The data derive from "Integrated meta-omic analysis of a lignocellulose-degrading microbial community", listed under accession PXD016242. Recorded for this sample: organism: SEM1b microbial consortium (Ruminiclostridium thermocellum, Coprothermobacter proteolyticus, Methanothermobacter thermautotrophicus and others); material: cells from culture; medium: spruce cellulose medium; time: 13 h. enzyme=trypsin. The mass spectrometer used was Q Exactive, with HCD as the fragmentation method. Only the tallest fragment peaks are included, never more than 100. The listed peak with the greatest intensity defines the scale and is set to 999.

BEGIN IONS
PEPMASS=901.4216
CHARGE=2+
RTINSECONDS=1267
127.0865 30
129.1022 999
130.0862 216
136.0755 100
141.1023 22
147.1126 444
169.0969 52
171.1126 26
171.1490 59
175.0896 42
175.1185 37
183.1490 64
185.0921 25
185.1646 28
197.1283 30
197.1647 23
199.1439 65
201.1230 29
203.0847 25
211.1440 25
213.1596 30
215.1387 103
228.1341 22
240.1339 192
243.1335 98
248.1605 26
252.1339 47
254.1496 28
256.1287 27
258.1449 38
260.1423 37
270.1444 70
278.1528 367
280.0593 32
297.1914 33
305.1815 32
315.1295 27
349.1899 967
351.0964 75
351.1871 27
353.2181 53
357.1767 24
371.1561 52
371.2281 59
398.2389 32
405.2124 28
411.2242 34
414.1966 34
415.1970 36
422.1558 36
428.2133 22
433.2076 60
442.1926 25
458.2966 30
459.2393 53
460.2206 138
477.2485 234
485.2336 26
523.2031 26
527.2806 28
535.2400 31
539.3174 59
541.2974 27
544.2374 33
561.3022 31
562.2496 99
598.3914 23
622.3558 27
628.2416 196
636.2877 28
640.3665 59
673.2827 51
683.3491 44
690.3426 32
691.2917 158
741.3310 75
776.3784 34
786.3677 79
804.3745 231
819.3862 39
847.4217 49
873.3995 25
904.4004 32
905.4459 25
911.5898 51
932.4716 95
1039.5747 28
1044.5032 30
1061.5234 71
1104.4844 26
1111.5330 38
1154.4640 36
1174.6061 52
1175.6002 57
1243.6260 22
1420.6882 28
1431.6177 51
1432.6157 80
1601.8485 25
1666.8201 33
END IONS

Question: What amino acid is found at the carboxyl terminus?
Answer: K, lysine.

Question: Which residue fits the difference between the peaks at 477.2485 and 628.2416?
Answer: The two peaks differ by 150.9931; this matches cysteine (C) with trioxidation, residue mass 150.9939.

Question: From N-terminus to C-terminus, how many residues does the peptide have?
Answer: Number of residues: 15.

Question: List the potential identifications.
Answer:
1. LEKPATYEEIC[Trioxidation]QAMK	high

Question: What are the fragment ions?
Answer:
* 147.11 = y1
* 278.15 = y2
* 349.19 = y3
* 477.25 = y4
* 628.24 = y5
* 741.33 = y6
* 1431.62 = y12
* 243.13 = b2
* 371.23 = b3
* 539.32 = b5
* 640.37 = b6
* 932.47 = b8
* 1061.52 = b9
* 1174.61 = b10
* 129.10 = y1-H2O
* 130.09 = y1-NH3
* 260.14 = y2-H2O
* 459.24 = y4-H2O
* 460.22 = y4-NH3
* 353.22 = b3-H2O
* 622.36 = b6-H2O
* 215.14 = a2
* 141.10 = int(PA-CO)
* 169.10 = int(PA)
* 175.09 = int(AM-CO)
* 203.08 = int(AM)
* 240.13 = int(EK-H2O)
* 252.13 = int(PAT-H2O)
* 258.14 = int(EK)
* 270.14 = int(PAT)
* 280.06 = int(C[Trioxidation]Q)
* 297.19 = int(KPA)
* 351.10 = int(C[Trioxidation]QA)
* 398.24 = int(KPAT)
* 422.16 = int(YEE)
* 433.21 = int(PATY)
* 523.20 = int(TYEE)
* 535.24 = int(YEEI)
* 562.25 = int(PATYE)
* 691.29 = int(PATYEE)
* 136.08 = imm Y
* 1175.60 = b10 isotope
* 1432.62 = y12 isotope

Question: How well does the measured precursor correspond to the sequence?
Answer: Compared with the calculated m/z (901.4210), the error amounts to +0.7 ppm.

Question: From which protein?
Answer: Glyceraldehyde-3-phosphate dehydrogenase (gapA, L7VQV2, Thermoclostridium stercorarium), residues 248 to 262.

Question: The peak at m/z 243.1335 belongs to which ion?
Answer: m/z 243.1335 is labelled b2, which refers to the first 2 residues (LE), charge 1+.

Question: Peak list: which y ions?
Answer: y1, y2, y3, y4, y5, y6 and y12.